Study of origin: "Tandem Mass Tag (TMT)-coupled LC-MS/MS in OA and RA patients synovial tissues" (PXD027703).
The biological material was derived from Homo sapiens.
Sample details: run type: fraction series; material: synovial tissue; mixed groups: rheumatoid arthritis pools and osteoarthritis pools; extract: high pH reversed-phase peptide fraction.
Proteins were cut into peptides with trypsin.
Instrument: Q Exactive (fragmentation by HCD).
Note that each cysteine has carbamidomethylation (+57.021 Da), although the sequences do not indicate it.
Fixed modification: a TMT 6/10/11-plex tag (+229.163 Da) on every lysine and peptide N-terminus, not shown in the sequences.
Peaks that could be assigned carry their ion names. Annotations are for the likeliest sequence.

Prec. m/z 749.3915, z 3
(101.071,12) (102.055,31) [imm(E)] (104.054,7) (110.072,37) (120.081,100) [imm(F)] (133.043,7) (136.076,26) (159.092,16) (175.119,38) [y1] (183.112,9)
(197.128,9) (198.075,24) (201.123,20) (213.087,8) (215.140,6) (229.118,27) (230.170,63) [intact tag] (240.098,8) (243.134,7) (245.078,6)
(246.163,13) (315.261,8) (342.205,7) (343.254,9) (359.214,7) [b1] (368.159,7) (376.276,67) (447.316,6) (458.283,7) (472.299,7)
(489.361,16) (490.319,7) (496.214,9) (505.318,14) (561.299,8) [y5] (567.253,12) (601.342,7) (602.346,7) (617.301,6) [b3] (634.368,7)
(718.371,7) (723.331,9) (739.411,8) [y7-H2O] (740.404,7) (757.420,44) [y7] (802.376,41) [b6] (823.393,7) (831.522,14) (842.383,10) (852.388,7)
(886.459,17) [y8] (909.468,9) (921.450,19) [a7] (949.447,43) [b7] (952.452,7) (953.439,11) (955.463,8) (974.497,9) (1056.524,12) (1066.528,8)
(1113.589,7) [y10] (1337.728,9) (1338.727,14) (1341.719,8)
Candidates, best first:
1. EEEAGGFIANLEPVSLADR | 99%
Mods: only the fixed ones | Formula: C95[13C]4H157N24[15N]O34 | Calculated monoisotopic mass: 2245.1429 Da | Bond coverage: 9 of 18 | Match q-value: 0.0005 | Protein: Exosome complex component RRP4 (EXOSC2, Q13868) | Taxon: Homo sapiens | Neutral mass: 2245.153 Da | Order not shown by the fragments: A4-G6, I8-A9, N10-L11, P13-V14, S15-D18